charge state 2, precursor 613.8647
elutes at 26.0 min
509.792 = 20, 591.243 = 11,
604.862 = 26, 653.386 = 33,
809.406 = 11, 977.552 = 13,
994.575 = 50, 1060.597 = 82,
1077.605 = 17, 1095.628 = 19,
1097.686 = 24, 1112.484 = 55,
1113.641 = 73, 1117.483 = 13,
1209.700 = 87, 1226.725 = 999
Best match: RPRKDLVETL 0.90
Modifications: none | Chemical formula: C53H95N17O16 | Matched intensity: 75% | Backbone bonds with an ion: 3 of 9 | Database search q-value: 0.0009 | Source protein: DNA-dependent metalloprotease SPRTN (SPRTN, Q9H040) | Measured neutral mass: 1225.715 Da
Marked peaks: 604.86 = precursor-H2O++, 653.39 = b5, 977.55 = b8-NH3, 994.58 = b8, 1077.61 = b9-H2O, 1095.63 = b9, 1226.73 = precursor

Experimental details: Organism of origin: Homo sapiens. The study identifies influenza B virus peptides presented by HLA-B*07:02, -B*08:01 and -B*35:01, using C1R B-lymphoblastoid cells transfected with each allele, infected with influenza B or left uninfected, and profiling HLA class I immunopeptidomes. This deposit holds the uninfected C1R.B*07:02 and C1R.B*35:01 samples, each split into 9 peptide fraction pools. Sample conditions: strain: C1R.B*07:02; material: B-lymphoblastoid cells; genotype: transfected with HLA-B*07:02; treatment: uninfected; extract: HLA class I peptides immunopurified with W6/32 antibody; fraction: pool 6. The analysis was done without digesting the sample with a protease. The data come from Q Exactive.